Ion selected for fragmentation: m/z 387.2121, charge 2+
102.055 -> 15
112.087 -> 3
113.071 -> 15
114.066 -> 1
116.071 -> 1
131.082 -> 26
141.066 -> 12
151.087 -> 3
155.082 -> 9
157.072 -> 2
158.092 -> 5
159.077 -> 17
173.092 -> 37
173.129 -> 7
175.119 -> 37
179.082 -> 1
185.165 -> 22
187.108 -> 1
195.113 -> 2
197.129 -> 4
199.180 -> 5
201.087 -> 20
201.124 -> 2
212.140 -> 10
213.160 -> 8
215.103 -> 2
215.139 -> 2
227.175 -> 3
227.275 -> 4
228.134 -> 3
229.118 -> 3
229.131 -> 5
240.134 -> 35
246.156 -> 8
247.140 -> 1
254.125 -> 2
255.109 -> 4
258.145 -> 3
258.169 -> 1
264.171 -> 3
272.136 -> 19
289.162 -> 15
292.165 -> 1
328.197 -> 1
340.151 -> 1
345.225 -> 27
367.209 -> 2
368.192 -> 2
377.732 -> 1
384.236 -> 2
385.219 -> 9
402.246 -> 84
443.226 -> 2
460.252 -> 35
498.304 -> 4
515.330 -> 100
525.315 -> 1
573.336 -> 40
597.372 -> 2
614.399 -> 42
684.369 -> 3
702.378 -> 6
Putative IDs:
* AEIDVAR, 99%
PTMs: none
Elemental formula: C32H56N10O12
Calculated mass: 772.4079 Da
Precursor mass error: +2.2 ppm
Cleavages seen: 6 of 6
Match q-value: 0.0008
Residues whose order the peaks leave open: none
Peaks accounted for:
102.055 -> 15 imm. E
112.087 -> 3 imm. R-NH3
113.071 -> 15 unassigned
114.066 -> 1 unassigned
116.071 -> 1 unassigned
131.082 -> 26 unassigned
141.066 -> 12 unassigned
151.087 -> 3 unassigned
155.082 -> 9 unassigned
157.072 -> 2 unassigned
158.092 -> 5 y1-NH3
159.077 -> 17 unassigned
173.092 -> 37 a2
173.129 -> 7 unassigned
175.119 -> 37 y1
179.082 -> 1 unassigned
185.165 -> 22 unassigned
187.108 -> 1 unassigned
195.113 -> 2 unassigned
197.129 -> 4 unassigned
199.180 -> 5 unassigned
201.087 -> 20 b2
201.124 -> 2 unassigned
212.140 -> 10 unassigned
213.160 -> 8 unassigned
215.103 -> 2 unassigned
215.139 -> 2 unassigned
227.175 -> 3 unassigned
227.275 -> 4 unassigned
228.134 -> 3 unassigned
229.118 -> 3 unassigned
229.131 -> 5 y2-NH3
240.134 -> 35 unassigned
246.156 -> 8 y2
247.140 -> 1 unassigned
254.125 -> 2 unassigned
255.109 -> 4 unassigned
258.145 -> 3 unassigned
258.169 -> 1 unassigned
264.171 -> 3 unassigned
272.136 -> 19 unassigned
289.162 -> 15 unassigned
292.165 -> 1 unassigned
328.197 -> 1 y3-NH3
340.151 -> 1 unassigned
345.225 -> 27 y3
367.209 -> 2 unassigned
368.192 -> 2 unassigned
377.732 -> 1 unassigned
384.236 -> 2 unassigned
385.219 -> 9 unassigned
402.246 -> 84 unassigned
443.226 -> 2 y4-NH3
460.252 -> 35 y4
498.304 -> 4 unassigned
515.330 -> 100 unassigned
525.315 -> 1 unassigned
573.336 -> 40 y5
597.372 -> 2 unassigned
614.399 -> 42 unassigned
684.369 -> 3 y6-H2O
702.378 -> 6 y6

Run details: Digested with trypsin. Fragmentation: HCD.